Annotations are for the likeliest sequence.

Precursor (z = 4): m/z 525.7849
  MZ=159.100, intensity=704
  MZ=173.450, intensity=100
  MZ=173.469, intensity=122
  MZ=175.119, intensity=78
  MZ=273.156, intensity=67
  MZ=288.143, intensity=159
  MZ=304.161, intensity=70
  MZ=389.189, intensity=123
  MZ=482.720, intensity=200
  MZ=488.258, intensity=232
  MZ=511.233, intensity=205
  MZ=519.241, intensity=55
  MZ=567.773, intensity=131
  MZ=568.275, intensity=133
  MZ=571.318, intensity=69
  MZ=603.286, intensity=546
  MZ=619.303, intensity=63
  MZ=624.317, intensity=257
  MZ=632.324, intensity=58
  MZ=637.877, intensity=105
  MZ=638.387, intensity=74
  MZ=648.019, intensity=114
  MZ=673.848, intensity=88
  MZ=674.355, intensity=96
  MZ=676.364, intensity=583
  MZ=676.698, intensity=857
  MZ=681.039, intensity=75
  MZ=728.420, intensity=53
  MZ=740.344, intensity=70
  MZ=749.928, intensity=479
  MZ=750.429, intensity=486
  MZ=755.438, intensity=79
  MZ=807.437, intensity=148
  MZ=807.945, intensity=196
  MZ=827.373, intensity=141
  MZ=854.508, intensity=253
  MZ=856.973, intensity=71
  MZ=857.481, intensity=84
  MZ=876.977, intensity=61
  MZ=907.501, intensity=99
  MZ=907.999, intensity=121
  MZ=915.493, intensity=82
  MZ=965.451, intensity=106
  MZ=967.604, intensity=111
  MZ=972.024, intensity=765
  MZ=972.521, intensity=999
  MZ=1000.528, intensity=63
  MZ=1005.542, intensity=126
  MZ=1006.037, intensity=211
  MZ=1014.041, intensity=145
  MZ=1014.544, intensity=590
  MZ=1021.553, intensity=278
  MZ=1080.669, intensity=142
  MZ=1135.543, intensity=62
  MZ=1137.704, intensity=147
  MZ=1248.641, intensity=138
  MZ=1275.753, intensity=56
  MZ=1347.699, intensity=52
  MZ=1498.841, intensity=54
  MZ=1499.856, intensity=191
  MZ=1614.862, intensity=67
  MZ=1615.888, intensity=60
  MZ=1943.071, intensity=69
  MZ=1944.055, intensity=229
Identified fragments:
| m/z | ion |
|---|---|
| 159.100 | z1 |
| 175.119 | y1 |
| 273.156 | c3 |
| 288.143 | z2 |
| 304.161 | y2 |
| 389.189 | z3 |
| 482.720 | z8(2+) |
| 488.258 | z4 |
| 511.233 | z9(2+) |
| 567.773 | z10(2+) |
| 568.275 | z10(2+) isotope |
| 571.318 | c6 |
| 603.286 | z5 |
| 619.303 | y5 |
| 624.317 | z11(2+) |
| 637.877 | c13(2+) |
| 673.848 | z12(2+) |
| 674.355 | z12(2+) isotope |
| 676.364 | z19(3+) |
| 676.698 | z19(3+) isotope |
| 740.344 | z6 |
| 749.928 | c15(2+) |
| 750.429 | c15(2+) isotope |
| 755.438 | c8 |
| 807.437 | c16(2+) |
| 807.945 | c16(2+) isotope |
| 827.373 | z7 |
| 854.508 | c9 |
| 856.973 | c17(2+) |
| 857.481 | c17(2+) isotope |
| 907.501 | c18(2+) |
| 907.999 | c18(2+) isotope |
| 967.604 | c10 |
| 972.024 | c19(2+) |
| 972.521 | c19(2+) isotope |
| 1014.041 | z19(2+) |
| 1080.669 | c11 |
| 1135.543 | z10+H |
| 1137.704 | c12 |
| 1347.699 | z12+H |
| 1498.841 | c15 |
Best candidate: GTPALNIAVLLGHSHDVTER
Est. probability: 99%
Close rivals: nothing close
Modifications: none
Theoretical neutral mass: 2099.1124 Da
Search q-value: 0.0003
Taxon: Mus musculus
Order taken from the database: T2-P3, A4-N6, I7-A8

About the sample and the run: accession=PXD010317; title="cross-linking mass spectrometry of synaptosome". Material from Mus musculus was analysed. Conditions of this sample: run type: fraction series; strain: C57BL/6; material: hippocampus; extract: synaptosome fraction; treatment: DSSO cross-linking; fraction: SCX fraction 17. Proteins were cut into peptides with trypsin. Run on LTQ Orbitrap Elite, fragmented with ETD.